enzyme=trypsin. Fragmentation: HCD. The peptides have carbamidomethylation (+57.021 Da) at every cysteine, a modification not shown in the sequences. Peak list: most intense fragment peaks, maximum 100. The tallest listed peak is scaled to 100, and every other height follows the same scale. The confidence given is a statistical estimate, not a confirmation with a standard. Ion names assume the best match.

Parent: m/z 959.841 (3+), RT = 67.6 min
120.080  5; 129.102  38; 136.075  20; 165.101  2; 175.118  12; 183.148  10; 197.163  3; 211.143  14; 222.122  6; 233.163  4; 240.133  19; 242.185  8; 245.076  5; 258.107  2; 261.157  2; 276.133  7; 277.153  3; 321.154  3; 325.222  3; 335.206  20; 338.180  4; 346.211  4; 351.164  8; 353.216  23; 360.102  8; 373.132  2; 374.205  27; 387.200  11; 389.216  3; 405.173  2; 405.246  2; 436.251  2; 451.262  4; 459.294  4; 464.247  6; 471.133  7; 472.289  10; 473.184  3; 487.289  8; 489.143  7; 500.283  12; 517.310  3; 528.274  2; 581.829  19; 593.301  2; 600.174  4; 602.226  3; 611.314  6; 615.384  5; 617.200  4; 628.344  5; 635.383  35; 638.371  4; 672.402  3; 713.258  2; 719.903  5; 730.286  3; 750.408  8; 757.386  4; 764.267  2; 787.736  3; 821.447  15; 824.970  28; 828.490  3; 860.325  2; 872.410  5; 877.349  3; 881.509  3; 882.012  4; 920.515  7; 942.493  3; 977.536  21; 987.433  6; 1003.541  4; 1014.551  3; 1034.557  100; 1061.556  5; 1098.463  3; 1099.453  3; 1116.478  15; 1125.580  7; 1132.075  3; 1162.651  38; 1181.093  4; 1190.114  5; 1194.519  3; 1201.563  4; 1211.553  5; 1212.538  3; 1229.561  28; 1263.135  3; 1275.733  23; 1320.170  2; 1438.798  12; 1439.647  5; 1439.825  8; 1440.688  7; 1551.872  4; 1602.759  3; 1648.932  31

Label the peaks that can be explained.
y(1)+ at 175.118, y(2)+ at 338.180, y(3)+ at 451.262, y(5)+ at 635.383, y(6)+ at 750.408, y(7)+ at 821.447, y(8)+ at 920.515, y(9)+ at 977.536, y(10)+ at 1034.557, y(11)+ at 1162.651, y(11)++ at 581.829, y(12)+ at 1275.733, y(12)++ at 638.371, y(13)+ at 1438.798, y(13)++ at 719.903, y(14)+ at 1551.872, y(15)+ at 1648.932, y(15)++ at 824.970, y(16)++ at 881.509, y(18)++ at 1003.541, y(20)++ at 1125.580, y(22)++ at 1263.135, b(2)+ at 240.133, b(3)+ at 353.216, b(4)+ at 500.283, b(5)+ at 628.344, b(6)+ at 757.386, b(7)+ at 872.410, b(8)+ at 987.433, b(9)+ at 1116.478, b(10)+ at 1229.561, b(13)+ at 1602.759, y(2)-NH3+ at 321.154, y(21)-NH3++ at 1181.093, b(2)-H2O+ at 222.122, b(3)-H2O+ at 335.206, b(5)-NH3+ at 611.314, b(9)-H2O+ at 1098.463, b(9)-NH3+ at 1099.453, b(10)-H2O+ at 1211.553, b(10)-NH3+ at 1212.538, a(3)+ at 325.222, a(4)+ at 472.289, a(10)+ at 1201.563, internal-IP-CO at 183.148, internal-IP at 211.143, internal-LF-CO at 233.163, internal-KL at 242.185, internal-ED at 245.076, internal-QE at 258.107, internal-LF at 261.157, internal-FQ at 276.133, internal-LY at 277.153, internal-EDD at 360.102, internal-QED at 373.132, internal-PLY at 374.205, internal-LFQ at 389.216, internal-FQE at 405.173, internal-YLK at 405.246, internal-DDEI at 473.184, internal-IPLY at 487.289, internal-EDDE at 489.143, internal-KLFQ at 517.310, internal-PLYLK at 615.384, internal-PLYLKG at 672.402, Imm-F at 120.080, Imm-Y at 136.075, y(16)++ iso1 at 882.012

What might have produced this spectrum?
(pyro)-QKLFQEDDEIPLYLKGGVADALLYR
ID confidence: 0.99